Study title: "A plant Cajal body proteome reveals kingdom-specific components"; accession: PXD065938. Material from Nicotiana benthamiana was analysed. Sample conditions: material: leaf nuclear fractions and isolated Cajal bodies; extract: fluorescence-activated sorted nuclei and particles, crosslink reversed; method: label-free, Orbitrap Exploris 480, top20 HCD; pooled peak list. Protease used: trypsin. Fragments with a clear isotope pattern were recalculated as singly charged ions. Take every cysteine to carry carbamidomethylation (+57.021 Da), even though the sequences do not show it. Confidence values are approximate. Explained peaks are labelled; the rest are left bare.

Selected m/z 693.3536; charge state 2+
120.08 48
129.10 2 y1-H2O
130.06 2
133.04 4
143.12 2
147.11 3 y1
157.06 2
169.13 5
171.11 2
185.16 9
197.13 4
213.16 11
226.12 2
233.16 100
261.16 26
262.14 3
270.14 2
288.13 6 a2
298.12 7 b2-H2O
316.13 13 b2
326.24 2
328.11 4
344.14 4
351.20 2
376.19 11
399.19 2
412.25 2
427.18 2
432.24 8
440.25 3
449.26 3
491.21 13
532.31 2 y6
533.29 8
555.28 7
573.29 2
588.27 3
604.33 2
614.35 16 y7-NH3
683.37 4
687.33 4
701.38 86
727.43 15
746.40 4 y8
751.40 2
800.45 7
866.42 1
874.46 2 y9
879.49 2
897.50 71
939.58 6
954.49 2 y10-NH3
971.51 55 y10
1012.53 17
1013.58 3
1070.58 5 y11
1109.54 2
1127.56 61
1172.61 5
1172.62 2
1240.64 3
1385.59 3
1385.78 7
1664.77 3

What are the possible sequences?
EWVPQDVVATGGK (near certain, 99%)

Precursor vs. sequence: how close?
The calculated value is m/z 693.3566, and the resulting error is -4.4 ppm.

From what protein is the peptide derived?
Uncharacterized zinc finger protein At4g06634 (LOC104219409, A0A1U7W192, Nicotiana sylvestris), residues 28 to 40; it is shared, with other genes numbering 1.

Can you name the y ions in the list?
y1, y6, y8, y9, y10 and y11.

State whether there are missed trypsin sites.
Count: 0.